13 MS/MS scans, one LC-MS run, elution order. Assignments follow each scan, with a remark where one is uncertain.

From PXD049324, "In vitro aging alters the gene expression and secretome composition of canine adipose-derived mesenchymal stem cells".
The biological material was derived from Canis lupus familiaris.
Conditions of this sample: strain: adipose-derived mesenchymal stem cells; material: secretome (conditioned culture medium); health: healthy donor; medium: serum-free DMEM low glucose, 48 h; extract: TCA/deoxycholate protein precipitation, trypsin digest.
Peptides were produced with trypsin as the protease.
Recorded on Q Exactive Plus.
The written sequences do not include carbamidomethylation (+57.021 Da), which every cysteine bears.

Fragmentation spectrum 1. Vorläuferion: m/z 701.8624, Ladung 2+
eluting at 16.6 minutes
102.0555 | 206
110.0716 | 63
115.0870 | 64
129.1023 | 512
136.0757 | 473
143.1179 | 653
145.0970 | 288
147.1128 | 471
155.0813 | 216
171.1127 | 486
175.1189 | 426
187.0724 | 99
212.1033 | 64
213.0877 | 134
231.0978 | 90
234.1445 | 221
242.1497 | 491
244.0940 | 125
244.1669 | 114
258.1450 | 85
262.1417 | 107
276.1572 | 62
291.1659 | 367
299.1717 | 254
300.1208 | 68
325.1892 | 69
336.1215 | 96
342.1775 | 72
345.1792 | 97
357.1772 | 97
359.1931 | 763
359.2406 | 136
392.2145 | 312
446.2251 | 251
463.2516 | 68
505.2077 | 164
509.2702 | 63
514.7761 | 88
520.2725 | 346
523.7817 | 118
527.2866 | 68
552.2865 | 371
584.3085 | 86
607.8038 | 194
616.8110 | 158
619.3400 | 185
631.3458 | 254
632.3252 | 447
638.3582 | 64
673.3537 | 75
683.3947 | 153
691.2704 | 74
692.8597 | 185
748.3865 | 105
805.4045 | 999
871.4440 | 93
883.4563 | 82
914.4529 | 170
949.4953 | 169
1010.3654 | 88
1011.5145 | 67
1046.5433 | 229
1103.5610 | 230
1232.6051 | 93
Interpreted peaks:
y1	147.11
y2	234.14
y3	291.17
y4	392.21
y5	463.25
y6	520.27
y7	619.34
y8	748.39
y9	805.40
y11	1046.54
y11++	523.78
y12	1103.56
y12++	552.29
y13	1232.61
y13++	616.81
y14++	673.35
b2	171.11
b4	357.18
b9	883.46
b11	1011.51
y1-H2O	129.10
y5-NH3	446.23
y11-H2O++	514.78
y13-H2O++	607.80
a2	143.12
prec-H2O++	692.86
internal EG	187.07
internal P(+15.99)K	242.15
internal GP(+15.99)K	299.17
internal EGP(+15.99)	300.12
imm. E	102.06
Hits:
- GLEGP(+15.99)KGEVGATGSK 75%

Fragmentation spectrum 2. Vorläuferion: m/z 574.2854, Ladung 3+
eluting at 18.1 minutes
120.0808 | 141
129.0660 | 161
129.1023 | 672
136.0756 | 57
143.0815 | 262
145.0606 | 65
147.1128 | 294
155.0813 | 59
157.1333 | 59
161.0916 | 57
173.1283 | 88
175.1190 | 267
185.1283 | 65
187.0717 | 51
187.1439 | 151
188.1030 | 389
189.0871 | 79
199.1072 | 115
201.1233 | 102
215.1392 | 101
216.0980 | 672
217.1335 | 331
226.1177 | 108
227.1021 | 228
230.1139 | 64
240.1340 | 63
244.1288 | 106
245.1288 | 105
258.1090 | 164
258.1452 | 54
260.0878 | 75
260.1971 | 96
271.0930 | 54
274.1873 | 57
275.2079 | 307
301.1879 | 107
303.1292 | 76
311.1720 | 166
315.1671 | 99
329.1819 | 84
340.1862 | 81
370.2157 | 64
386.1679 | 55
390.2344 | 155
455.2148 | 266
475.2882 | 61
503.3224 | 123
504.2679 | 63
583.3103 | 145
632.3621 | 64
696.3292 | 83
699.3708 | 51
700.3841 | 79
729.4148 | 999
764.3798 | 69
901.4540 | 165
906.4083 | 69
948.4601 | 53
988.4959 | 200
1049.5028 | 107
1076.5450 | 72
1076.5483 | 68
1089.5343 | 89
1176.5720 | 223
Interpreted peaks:
y1	147.11
y2	275.21
y3	390.23
y4	503.32
y5	632.36
y6	729.41
y8	901.45
y9	988.50
y10	1089.53
y11	1176.57
b2	216.10
b3	329.18
y1-H2O	129.10
b3-H2O	311.17
a2	188.10
a3	301.19
internal SG	145.06
internal ST-CO	161.09
internal IS-CO	173.13
internal TI-CO	187.14
internal ST	189.09
internal PE-CO	199.11
internal IS	201.12
internal TI	215.14
internal PE	227.10
internal DK	244.13
internal SGD	260.09
internal SQS	303.13
internal PEI	340.19
internal DPEI	455.21
internal PEIDK	583.31
Hits:
- NTISQSTSGDPEIDKK selected as M+1 99%

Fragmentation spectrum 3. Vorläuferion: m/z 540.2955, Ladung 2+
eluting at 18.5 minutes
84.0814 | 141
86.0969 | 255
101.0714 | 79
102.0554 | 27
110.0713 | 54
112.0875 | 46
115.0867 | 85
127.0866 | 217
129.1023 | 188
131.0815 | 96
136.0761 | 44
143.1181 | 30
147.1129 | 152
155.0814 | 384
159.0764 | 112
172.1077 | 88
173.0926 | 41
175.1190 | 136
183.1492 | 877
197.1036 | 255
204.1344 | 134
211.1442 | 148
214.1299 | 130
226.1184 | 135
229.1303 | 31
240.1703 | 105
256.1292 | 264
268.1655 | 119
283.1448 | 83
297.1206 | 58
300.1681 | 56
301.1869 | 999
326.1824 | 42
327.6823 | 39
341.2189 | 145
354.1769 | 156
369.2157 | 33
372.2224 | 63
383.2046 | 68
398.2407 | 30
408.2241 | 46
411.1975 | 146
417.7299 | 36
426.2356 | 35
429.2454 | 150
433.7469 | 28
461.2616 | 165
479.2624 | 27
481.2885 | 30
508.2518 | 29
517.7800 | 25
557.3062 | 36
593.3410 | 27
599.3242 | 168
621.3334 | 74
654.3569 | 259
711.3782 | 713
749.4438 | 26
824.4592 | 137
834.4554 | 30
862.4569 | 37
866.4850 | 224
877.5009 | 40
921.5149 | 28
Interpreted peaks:
y1	147.11
y2	204.13
y3	301.19
y4	372.22
y5	429.25
y6	557.31
y7	654.36
y7++	327.68
y8	711.38
y9	824.46
y10	921.51
y10++	461.26
b2	159.08
b3	256.13
b4	369.22
b5	426.24
y1-H2O	129.10
b5-H2O	408.22
a2	131.08
a4	341.22
a5	398.24
internal GP-CO	127.09
internal GP	155.08
internal PI-CO	183.15
internal PI	211.14
internal PQ	226.12
internal GPI	268.17
internal PQGA	354.18
internal PQGAPG	508.25
imm. K-NH3	84.08
imm. L/I	86.10
imm. Q	101.07
Hits:
- TGPIGPQGAPGK 99%

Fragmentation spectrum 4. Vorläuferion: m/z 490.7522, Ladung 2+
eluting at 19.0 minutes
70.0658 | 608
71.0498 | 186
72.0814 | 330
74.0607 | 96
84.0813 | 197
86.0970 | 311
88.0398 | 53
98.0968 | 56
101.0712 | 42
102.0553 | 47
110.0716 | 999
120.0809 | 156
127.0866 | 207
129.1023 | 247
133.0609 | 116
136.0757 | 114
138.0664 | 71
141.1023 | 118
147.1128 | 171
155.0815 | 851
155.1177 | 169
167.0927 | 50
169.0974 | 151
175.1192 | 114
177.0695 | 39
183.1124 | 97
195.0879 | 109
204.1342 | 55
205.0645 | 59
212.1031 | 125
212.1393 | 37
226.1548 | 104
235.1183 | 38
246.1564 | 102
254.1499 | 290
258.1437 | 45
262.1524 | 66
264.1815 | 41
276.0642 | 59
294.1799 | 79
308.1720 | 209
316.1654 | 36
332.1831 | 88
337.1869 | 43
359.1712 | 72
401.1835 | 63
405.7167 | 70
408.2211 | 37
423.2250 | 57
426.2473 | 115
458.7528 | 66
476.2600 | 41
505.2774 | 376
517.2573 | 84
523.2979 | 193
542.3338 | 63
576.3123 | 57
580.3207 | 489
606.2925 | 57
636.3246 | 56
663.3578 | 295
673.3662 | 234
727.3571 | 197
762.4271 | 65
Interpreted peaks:
y1	175.12
y4	426.25
y5	523.30
y5++	262.15
y6	580.32
y7	727.36
b2	155.08
b3	254.15
b4	401.18
y7-CH4SO	663.36
y8-CH4SO	762.43
b4-CH4SO	337.19
a2	127.09
a3	226.15
prec-CH4SO++	458.75
imm. P	70.07
imm. V	72.08
Hits:
- (+26.02)-AGVM(+15.99)GPPGPR 85%

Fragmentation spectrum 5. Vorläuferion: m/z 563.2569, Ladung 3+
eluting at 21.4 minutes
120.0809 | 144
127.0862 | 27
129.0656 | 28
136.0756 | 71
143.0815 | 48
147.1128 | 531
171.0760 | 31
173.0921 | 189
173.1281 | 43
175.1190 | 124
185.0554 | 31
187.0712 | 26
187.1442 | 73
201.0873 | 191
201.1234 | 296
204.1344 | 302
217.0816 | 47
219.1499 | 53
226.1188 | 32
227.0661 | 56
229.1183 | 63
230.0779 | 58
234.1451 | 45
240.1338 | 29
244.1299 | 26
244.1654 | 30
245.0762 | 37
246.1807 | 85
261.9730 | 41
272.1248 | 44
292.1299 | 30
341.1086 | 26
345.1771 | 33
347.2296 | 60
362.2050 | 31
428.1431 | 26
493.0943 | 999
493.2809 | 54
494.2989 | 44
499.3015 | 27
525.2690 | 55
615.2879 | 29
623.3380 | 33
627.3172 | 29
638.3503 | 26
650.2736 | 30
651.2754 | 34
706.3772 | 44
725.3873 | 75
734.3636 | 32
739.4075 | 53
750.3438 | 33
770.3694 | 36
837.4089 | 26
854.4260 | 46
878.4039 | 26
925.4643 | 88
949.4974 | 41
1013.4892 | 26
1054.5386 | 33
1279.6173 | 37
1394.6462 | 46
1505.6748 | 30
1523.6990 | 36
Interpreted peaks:
y1	147.11
y2	246.18
y3	347.23
y4	494.30
y5	623.34
y6	770.37
y8	1013.49
y10++	615.29
b2	229.12
y6-CH4SO	706.38
y8-CH4SO	949.50
y11-CH4SO	1279.62
y12-CH4SO	1394.65
a2	201.12
imm. F	120.08
Hits:
- VEDNSEDKM(+15.99)EFTVK selected as M+1 99%

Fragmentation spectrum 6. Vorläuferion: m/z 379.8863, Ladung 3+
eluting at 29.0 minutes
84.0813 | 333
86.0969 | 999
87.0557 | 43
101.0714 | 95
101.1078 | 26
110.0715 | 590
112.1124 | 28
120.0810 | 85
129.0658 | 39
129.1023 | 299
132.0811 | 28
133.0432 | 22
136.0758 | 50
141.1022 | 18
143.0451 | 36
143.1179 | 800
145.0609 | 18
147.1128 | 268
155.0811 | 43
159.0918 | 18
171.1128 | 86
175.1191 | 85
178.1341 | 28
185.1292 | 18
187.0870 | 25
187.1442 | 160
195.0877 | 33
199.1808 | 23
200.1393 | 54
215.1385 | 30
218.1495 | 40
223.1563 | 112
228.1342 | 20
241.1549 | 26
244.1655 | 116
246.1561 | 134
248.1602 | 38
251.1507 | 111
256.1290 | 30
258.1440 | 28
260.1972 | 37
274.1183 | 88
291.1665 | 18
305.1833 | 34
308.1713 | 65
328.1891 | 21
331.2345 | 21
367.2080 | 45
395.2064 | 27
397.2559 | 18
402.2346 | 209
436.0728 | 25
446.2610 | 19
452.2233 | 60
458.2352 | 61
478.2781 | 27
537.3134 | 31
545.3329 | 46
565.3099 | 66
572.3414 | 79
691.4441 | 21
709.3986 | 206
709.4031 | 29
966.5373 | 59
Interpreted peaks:
y1	147.11
y2	248.16
y3	305.18
y4	402.23
y6	572.34
y7	709.40
y10	966.54
b2	171.11
b3	258.14
b6	565.31
y1-H2O	129.10
a2	143.12
a6	537.31
internal SG	145.06
internal PG	155.08
internal HG	195.09
internal LH-CO	223.16
internal LH	251.15
internal PGT	256.13
internal GLH	308.17
internal SGLH	395.21
imm. K-NH3	84.08
imm. L/I	86.10
imm. K	101.11
imm. H	110.07
Hits:
- GISGLHGLPGTK selected as M+1 99%

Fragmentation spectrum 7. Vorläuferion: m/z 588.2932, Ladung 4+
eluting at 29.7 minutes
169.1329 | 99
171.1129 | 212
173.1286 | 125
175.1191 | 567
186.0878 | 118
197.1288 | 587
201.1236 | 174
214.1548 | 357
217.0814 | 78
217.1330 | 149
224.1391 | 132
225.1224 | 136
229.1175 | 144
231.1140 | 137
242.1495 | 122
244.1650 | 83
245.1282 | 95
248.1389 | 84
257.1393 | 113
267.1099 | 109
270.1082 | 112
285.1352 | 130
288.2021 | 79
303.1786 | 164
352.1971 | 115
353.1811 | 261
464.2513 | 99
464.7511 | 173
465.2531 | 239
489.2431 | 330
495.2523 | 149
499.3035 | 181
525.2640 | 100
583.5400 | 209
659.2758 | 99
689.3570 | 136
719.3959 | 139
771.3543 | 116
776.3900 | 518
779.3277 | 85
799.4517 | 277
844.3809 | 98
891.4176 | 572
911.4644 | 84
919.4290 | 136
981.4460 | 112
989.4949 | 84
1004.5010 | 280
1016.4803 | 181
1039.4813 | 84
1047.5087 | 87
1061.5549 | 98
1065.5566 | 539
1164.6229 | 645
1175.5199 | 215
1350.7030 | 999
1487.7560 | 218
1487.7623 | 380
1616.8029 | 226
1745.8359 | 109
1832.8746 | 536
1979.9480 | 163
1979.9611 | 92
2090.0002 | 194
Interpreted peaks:
y1	175.12
y2	303.18
y4	499.30
y7	799.45
y8++	464.75
y9	1065.56
y10	1164.62
y11	1350.70
y12	1487.76
y13	1616.80
y14	1745.84
y15	1832.87
y16	1979.95
b2	242.15
y8-NH3	911.46
y17-H2O	2090.00
b2-H2O	224.14
b2-NH3	225.12
b3-H2O	352.20
b3-NH3	353.18
b7-H2O	844.38
b8-H2O	981.45
a2	214.15
prec-H2O++++	583.54
internal PV-CO	169.13
internal PV	197.13
internal SE	217.08
internal EH	267.11
y8++ isotope	465.25
Hits:
- QIQFSEEHWVHESGRPVQR selected as M+1 99%

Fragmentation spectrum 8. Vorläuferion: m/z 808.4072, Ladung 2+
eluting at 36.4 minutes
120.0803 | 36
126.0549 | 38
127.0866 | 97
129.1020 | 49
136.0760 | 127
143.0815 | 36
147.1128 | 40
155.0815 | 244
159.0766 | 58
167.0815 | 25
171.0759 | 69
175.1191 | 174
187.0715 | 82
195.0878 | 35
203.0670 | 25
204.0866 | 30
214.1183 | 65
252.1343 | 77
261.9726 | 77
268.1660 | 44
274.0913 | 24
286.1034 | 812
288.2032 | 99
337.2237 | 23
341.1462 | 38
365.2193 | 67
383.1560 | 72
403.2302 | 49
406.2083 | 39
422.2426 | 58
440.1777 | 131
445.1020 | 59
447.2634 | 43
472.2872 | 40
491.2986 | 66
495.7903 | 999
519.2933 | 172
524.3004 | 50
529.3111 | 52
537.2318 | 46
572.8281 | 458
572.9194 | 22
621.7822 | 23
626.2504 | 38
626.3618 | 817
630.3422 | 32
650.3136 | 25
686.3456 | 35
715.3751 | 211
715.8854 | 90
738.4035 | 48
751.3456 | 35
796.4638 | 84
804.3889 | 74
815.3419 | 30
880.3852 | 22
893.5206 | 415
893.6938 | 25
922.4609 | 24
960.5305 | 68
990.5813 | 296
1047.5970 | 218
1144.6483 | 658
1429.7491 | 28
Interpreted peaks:
y1	175.12
y2	288.20
y4	472.29
y5	529.31
y6	626.36
y8	796.46
y9	893.52
y9++	447.26
y10	990.58
y10++	495.79
y11	1047.60
y11++	524.30
y12	1144.65
y12++	572.83
y13++	630.34
y15	1429.75
y15++	715.38
b2	187.07
a2	159.08
internal PG-CO	127.09
internal P(+15.99)G-CO	143.08
internal PG	155.08
internal P(+15.99)G	171.08
internal PGP	252.13
internal PGL	268.17
internal P(+15.99)GD	286.10
internal PPGL	365.22
internal P(+15.99)GDP	383.16
internal PGPPG	406.21
internal PGLPG	422.24
internal P(+15.99)GDPG	440.18
internal PGPPGL	519.29
internal P(+15.99)GDPGP	537.23
Hits:
- GEP(+15.99)GDPGPPGLPGPSIR 70%

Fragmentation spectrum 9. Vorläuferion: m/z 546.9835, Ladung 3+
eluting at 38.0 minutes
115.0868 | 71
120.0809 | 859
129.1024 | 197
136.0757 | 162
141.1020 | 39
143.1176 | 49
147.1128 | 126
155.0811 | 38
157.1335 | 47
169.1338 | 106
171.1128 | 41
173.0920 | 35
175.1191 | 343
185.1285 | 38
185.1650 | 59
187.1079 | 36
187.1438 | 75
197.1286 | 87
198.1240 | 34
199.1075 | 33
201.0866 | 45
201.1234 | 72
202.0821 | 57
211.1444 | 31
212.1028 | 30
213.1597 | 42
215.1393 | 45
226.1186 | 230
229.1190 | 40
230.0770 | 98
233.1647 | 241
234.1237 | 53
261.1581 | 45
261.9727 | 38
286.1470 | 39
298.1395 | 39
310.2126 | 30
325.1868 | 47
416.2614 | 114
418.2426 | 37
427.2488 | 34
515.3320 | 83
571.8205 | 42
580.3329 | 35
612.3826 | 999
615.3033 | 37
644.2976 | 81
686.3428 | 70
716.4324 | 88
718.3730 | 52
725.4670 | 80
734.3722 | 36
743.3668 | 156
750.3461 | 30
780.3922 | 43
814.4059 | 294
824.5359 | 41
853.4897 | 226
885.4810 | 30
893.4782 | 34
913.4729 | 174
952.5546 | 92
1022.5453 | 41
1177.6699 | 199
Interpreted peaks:
y1	175.12
y3	416.26
y4	515.33
y5	612.38
y6	725.47
y7	824.54
b7	644.30
b8	743.37
b9	814.41
b10	913.47
a10	885.48
internal VIP	310.21
Hits:
- KGQSADGVAVIPVLQR selected as M+1 99%

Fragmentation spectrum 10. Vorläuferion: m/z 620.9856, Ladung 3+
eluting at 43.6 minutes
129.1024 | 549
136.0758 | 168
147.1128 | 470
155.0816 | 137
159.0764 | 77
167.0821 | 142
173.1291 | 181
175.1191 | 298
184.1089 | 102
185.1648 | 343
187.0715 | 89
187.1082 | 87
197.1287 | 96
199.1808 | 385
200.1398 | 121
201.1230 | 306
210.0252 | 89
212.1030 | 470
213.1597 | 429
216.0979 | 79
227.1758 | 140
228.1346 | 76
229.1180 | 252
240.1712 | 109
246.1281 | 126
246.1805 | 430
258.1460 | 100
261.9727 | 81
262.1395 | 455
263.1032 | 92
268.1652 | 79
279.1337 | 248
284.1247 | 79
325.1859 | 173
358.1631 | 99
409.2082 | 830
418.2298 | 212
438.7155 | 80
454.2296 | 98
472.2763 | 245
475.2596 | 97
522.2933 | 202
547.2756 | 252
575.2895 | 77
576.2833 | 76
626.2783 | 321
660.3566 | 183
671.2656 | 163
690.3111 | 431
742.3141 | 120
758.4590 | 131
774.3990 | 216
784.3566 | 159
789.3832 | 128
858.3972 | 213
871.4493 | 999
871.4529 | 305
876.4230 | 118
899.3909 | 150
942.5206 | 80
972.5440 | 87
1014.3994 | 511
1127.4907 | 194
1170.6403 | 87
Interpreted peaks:
y1	147.11
y2	246.18
y4	418.23
y5	547.28
y6	660.36
y7	774.40
y8	871.45
y11	1170.64
b3++	167.08
b5	575.29
b6	690.31
b7	789.38
b8	876.42
b8++	438.72
y1-H2O	129.10
b8-H2O	858.40
internal LPN	325.19
internal ELD	358.16
internal PNIE	454.23
internal PNIEGD	626.28
Hits:
- M(+15.99)KGELDVSLPNIEGDVK selected as M+1 99%

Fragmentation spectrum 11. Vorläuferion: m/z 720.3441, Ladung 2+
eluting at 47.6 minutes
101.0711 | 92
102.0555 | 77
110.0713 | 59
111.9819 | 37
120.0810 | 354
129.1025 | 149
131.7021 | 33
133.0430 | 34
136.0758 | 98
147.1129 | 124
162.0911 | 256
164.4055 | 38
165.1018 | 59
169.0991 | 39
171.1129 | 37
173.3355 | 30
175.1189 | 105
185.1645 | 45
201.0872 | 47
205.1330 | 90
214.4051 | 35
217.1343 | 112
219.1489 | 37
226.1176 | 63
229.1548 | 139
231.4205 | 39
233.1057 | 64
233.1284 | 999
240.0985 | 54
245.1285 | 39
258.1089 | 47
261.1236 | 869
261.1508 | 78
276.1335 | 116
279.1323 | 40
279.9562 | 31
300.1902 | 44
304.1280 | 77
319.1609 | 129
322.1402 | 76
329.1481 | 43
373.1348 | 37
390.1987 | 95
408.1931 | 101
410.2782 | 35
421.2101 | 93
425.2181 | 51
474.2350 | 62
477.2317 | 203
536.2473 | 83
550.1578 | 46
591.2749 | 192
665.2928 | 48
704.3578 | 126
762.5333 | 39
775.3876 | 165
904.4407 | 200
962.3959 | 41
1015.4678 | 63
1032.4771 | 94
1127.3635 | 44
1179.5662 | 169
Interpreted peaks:
y1	147.11
y3	319.16
y4	390.20
y5	477.23
y6	591.27
y7	704.36
y8	775.39
y9	904.44
y11	1179.57
b2	261.12
b3	408.19
b4	536.25
b5	665.29
y1-H2O	129.10
y10-NH3	1015.47
a1	162.09
a2	233.13
internal EA	201.09
internal QE-H2O	240.10
internal QE	258.11
internal FQ	276.13
internal QEA	329.15
imm. Q	101.07
imm. E	102.06
imm. F	120.08
imm. Y	136.08
Hits:
- (+26.02)-YAFQEALNSAGDK 85%

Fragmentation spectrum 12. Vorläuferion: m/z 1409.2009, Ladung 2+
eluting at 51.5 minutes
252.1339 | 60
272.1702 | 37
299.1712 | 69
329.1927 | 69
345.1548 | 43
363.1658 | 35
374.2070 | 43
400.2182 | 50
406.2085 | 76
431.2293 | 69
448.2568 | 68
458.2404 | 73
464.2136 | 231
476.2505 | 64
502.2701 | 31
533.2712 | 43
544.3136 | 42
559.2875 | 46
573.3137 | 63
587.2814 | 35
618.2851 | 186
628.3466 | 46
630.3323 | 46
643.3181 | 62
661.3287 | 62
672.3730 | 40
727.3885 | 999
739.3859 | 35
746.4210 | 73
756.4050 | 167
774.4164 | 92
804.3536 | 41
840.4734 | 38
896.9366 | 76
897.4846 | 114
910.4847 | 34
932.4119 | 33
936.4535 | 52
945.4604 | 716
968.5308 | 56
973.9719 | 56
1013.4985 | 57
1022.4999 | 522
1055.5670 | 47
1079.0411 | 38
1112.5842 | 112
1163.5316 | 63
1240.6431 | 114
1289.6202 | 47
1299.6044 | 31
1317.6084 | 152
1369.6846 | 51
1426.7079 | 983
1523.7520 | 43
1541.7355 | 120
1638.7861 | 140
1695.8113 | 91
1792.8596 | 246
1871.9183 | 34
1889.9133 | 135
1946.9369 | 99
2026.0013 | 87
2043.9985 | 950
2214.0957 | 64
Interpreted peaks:
y2	272.17
y3	329.19
y5	573.31
y6	630.33
y7	727.39
y8	840.47
y10	968.53
y11	1055.57
y12	1112.58
y13	1240.64
y14	1369.68
y15	1426.71
y16	1541.74
y17	1638.79
y18	1695.81
y19	1792.86
y19++	896.94
y20	1889.91
y20++	945.46
y21	1946.94
y21++	973.97
y22	2044.00
y22++	1022.50
y23++	1079.04
y24	2214.10
b4	363.17
b5	476.25
b7	661.33
b8	774.42
y20-H2O	1871.92
y20-H2O++	936.45
y22-H2O++	1013.50
b4-H2O	345.15
b5-H2O	458.24
b6-NH3	587.28
b7-H2O	643.32
b8-H2O	756.41
b10-H2O	910.48
a5	448.26
a8	746.42
internal PGP	252.13
internal GLQ	299.17
internal TGLQ	400.22
internal PGPPG	406.21
internal PPGPN(+0.98)	464.21
Hits:
- GFTGLQGLPGPPGPN(+0.98)GEQGSAGIPGPFGPR 99%

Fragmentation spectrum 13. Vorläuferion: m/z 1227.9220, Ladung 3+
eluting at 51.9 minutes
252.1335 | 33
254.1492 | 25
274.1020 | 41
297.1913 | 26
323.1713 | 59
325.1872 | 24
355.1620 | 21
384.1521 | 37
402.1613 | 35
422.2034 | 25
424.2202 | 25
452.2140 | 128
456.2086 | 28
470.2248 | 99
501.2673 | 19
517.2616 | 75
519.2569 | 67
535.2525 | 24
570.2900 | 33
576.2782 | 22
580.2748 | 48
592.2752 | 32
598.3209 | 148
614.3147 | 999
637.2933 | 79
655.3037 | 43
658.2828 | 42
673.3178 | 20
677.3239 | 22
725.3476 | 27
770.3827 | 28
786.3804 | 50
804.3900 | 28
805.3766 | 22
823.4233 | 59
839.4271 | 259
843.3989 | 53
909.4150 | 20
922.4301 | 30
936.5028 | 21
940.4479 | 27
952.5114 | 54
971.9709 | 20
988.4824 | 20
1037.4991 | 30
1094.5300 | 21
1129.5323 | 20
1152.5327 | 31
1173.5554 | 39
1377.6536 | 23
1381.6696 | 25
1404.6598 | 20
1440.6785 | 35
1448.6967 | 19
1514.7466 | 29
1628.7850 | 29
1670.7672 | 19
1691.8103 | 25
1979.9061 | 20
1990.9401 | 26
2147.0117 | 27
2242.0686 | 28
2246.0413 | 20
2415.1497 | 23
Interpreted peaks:
y4	517.26
y5	614.31
y7	839.43
y8	952.51
y12	1448.70
y18	1990.94
y21	2242.07
b3	274.10
b5	402.16
b8	655.30
b11	922.43
b14	1173.56
b17	1440.68
b20	1691.81
y6-NH3	725.35
b5-H2O	384.15
b7-H2O	580.27
b8-H2O	637.29
internal GPP	252.13
internal GPV	254.15
internal PQP	323.17
internal AGPV	325.19
internal P(+15.99)GPPG	422.20
internal PP(+15.99)GPPG	519.26
Hits:
- TGDAGPVGPP(+15.99)GPPGPP(+15.99)GPPGPPSGGFDFSFLPQPP(+15.99)QEK 25%
- TGDAGPVGPP(+15.99)GPPGPPGPP(+15.99)GPPSGGFDFSFLPQPP(+15.99)QEK 5%
The peaks do not settle the modification site.